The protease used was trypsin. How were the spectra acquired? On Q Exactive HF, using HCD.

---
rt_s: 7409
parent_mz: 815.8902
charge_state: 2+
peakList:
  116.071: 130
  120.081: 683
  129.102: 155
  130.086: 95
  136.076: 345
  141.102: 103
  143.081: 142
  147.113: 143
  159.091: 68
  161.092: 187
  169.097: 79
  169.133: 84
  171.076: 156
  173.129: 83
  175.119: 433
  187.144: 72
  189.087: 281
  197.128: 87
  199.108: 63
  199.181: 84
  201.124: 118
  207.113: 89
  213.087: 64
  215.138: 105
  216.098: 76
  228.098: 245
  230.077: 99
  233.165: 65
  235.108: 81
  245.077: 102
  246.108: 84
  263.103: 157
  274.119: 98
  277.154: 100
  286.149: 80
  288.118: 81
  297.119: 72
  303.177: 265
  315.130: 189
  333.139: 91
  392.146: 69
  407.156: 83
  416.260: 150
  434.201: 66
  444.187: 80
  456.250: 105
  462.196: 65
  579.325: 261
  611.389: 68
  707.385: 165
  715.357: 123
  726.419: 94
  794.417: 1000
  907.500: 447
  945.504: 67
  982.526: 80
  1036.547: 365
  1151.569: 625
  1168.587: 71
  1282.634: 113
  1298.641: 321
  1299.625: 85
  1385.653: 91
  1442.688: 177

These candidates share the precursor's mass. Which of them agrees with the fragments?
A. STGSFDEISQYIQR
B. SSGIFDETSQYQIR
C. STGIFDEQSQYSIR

STGSFDEISQYIQR (A). Looking at matched b and y ions, we get 14 for A, 5 for B and 5 for C.

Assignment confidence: high, 99%
Peaks accounted for: 175.119 [y1 +R], 303.177 [y2 +Q], 416.260 [y3 +I], 579.325 [y4 +Y], 707.385 [y5 +Q], 794.417 [y6 +S], 907.500 [y7 +I], 1036.547 [y8 +E], 1151.569 [y9 +D], 1298.641 [y10 +F], 1442.688 [y12 +GS], 189.087 [b2 +ST], 246.108 [b3 +G], 333.139 [b4 +S], 286.149 [y2-17], 171.076 [b2-18], 228.098 [b3-18], 315.130 [b4-18], 462.196 [b5-18], 161.092 [a2], 173.129 [IS-28 internal], 201.124 [IS internal], 207.113 [SF-28 internal], 216.098 [SQ internal], 235.108 [SF internal], 245.077 [DE internal], 263.103 [FD internal], 277.154 [YI internal], 392.146 [FDE internal], 407.156 [GSFD internal], 120.081 [immonium F], 136.076 [immonium Y]